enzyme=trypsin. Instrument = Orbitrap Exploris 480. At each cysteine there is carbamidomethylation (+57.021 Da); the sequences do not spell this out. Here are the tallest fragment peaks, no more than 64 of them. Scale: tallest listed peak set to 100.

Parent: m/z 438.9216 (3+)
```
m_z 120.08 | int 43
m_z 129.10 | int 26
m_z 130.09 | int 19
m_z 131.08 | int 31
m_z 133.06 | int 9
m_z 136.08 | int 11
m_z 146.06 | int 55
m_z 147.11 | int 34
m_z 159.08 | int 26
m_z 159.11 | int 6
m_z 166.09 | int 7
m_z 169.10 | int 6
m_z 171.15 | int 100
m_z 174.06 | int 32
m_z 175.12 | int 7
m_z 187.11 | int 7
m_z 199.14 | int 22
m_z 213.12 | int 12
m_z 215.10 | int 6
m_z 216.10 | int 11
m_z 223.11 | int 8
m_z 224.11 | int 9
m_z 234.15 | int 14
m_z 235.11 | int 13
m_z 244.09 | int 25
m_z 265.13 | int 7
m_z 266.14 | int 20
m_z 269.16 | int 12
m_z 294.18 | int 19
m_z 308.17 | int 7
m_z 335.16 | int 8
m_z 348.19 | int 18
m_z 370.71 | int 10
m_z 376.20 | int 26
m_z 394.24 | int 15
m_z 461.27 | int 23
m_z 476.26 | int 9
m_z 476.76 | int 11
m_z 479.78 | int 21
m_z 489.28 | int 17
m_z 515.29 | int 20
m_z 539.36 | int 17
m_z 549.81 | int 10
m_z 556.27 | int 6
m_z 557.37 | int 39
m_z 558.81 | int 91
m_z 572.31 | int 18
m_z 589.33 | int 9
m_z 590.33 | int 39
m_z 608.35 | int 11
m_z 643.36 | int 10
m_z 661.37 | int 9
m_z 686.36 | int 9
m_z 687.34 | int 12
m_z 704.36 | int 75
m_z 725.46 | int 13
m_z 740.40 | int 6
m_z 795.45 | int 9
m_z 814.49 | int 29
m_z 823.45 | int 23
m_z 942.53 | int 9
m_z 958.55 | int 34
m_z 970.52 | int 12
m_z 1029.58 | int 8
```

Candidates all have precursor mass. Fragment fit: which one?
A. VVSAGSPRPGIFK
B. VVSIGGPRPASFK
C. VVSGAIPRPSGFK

A, which is VVSAGSPRPGIFK.

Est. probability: 0.99
Matched peaks:
- 171.15: a2
- 558.81: y11^2
- 120.08: F immonium
- 147.11: y1
- 958.55: y9
- 814.49: y7
- 129.10: y1-H2O
- 199.14: b2
- 479.78: y9^2
- 515.29: y10^2
- 130.09: y1-NH3
- 294.18: y2
- 608.35: y12^2
- 549.81: y11-H2O^2
- 1029.58: y10